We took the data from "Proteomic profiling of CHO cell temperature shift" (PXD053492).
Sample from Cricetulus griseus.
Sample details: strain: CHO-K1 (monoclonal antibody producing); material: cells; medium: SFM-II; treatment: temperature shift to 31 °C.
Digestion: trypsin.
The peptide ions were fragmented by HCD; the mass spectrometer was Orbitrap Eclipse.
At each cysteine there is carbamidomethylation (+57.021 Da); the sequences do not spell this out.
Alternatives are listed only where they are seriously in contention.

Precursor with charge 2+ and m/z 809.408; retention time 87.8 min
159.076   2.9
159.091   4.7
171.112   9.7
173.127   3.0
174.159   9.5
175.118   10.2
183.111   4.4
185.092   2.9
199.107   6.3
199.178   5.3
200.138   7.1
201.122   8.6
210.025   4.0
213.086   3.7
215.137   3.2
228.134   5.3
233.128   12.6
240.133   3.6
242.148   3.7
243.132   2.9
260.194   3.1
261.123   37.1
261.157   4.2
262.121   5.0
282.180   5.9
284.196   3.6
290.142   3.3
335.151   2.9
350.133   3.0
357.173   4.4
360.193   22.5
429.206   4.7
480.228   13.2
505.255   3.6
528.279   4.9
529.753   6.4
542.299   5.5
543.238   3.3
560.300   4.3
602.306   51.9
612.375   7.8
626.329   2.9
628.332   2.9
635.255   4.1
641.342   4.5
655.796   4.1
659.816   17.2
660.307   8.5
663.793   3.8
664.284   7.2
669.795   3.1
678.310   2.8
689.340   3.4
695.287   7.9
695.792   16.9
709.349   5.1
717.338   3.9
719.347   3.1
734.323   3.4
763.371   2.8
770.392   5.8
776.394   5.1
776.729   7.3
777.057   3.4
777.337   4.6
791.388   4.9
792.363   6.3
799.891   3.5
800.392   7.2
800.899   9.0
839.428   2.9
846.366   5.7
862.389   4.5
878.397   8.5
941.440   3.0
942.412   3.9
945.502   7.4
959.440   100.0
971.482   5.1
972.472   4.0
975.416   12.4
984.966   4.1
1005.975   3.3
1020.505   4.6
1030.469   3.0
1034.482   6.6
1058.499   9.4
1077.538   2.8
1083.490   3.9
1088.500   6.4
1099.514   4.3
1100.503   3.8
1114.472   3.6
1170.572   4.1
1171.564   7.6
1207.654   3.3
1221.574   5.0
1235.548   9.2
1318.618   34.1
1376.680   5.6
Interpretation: LSVPYVPQVTDEDR, 99%
PTMs: none | Chemical formula: C71H112N18O25 | Explained intensity: 36% | Bond coverage: 10 of 13 | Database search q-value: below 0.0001 | Order taken from the database: L1-S2, T10-E12
Peak annotations: 959.440 is y8; 1318.618 is y11; 659.816 is y11(2+); 480.228 is y8(2+); 175.118 is y1; 1058.499 is y9; 800.899 is p-17(2+); 201.122 is b2; 800.392 is p-18(2+); 529.753 is y9(2+); 282.180 is b3-18; 542.299 is b5-18; 709.349 is y12(2+); 1221.574 is y10; 862.389 is y7; 183.111 is b2-18; 560.300 is b5; 635.255 is y5; 942.412 is y8-17; 734.323 is y6; 290.142 is y2; 173.127 is a2; 941.440 is y8-18